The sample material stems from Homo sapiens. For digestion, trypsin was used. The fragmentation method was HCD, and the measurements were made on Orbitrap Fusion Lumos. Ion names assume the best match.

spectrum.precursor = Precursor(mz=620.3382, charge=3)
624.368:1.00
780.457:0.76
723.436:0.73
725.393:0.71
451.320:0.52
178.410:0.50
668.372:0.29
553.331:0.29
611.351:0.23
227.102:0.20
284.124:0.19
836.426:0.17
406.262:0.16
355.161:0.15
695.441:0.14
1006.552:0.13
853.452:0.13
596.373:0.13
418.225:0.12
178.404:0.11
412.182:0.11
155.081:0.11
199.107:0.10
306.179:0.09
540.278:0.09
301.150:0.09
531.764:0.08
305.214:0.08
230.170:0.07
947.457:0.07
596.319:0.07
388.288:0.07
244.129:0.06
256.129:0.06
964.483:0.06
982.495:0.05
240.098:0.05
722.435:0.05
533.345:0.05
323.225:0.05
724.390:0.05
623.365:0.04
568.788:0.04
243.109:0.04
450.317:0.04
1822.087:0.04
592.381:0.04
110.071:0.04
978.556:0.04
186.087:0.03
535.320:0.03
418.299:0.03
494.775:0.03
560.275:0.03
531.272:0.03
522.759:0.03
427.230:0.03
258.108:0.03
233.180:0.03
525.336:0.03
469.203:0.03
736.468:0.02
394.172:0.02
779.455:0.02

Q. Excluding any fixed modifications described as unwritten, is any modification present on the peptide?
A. Yes, the peptide carries a TMTpro tag on the N-terminus, carbamidomethylation on C11 and a TMTpro tag on K12.

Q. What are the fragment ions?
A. y1 +K[+304.2071] 451.320, y2 +C[+57.0215] 611.351, y2^2+ 306.179, y3 +G 668.372, y4 +G 725.393, y5 +Q 853.452, y5^2+ 427.230, y6 +E 982.495, y7^2+ +P 540.278, y8^2+ +G 568.788, b1 +[+304.2071]-T 406.262, b2 +F 553.331, b3 +A 624.368, b4 +V 723.436, b5 +G 780.457, b7 +PE 1006.552, y5-17 836.426, y6-18 964.483, y7-18^2+ 531.272, y7-17^2+ 531.764, y8-17^2+ 560.275, b2-18 535.320, a2 525.336, a3 596.373, a4 695.441, a7 978.556, internal-GP 155.081, internal-QG 186.087, internal-PE-28 199.107, internal-PE 227.102, internal-EQ-18 240.098, internal-QGG 243.109, internal-EQ 258.108, internal-GPE 284.124, internal-PEQ 355.161, internal-GPEQ 412.182, internal-PEQGG 469.203, cleaved tag 305.214

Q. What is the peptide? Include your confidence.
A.
1) [+304.2071]-TFAVGPEQGGC[+57.0215]K[+304.2071] (prob. 0.99)

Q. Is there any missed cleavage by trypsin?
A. There are none.

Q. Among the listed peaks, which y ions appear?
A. y1, y2, y3, y4, y5, y6, y7 and y8.

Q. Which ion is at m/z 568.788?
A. The ion observed at m/z 568.788 is y8^2+. It represents the last 8 residues (GPEQGGCK), charge 2+.

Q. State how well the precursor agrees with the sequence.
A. The calculated m/z comes out at 620.3374, for an error of +1.3 ppm.